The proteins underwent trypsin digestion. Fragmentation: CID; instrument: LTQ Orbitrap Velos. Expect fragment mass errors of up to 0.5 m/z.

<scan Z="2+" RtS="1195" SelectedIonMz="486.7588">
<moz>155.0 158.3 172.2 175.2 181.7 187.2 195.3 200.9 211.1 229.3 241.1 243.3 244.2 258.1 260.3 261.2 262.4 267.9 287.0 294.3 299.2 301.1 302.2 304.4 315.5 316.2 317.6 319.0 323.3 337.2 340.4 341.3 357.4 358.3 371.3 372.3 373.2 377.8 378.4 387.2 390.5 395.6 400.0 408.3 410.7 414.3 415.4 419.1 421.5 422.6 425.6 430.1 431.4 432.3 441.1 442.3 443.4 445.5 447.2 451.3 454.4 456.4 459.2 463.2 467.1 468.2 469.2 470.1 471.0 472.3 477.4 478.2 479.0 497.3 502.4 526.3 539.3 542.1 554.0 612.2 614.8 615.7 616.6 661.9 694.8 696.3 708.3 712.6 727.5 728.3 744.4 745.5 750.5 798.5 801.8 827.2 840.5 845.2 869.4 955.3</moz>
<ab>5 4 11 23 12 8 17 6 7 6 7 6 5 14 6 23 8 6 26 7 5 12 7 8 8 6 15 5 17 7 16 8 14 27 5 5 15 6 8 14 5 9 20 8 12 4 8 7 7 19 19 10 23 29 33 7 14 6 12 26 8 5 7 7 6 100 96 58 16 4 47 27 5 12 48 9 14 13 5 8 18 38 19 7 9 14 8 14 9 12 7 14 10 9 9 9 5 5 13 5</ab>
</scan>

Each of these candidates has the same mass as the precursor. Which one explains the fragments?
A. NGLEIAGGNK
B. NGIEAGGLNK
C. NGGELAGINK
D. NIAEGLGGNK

Final answer: C, NGGELAGINK. Totals of matched b and y ions: 6 for A, 9 for B, 14 for C and 8 for D.

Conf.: 99%
Ion assignments:
b_2: 172.2
b_3-H2O: 211.1
b_3: 229.3
y_2: 261.2
b_4-H2O: 340.4
b_4: 358.3
y_4-NH3: 414.3
y_9++: 430.1
y_4: 431.4
b_5-NH3: 454.4
precursor-H2O++: 477.4
y_5: 502.4
y_6: 615.7
y_6 isotope: 616.6
b_8: 712.6
y_7: 744.4
y_9-H2O: 840.5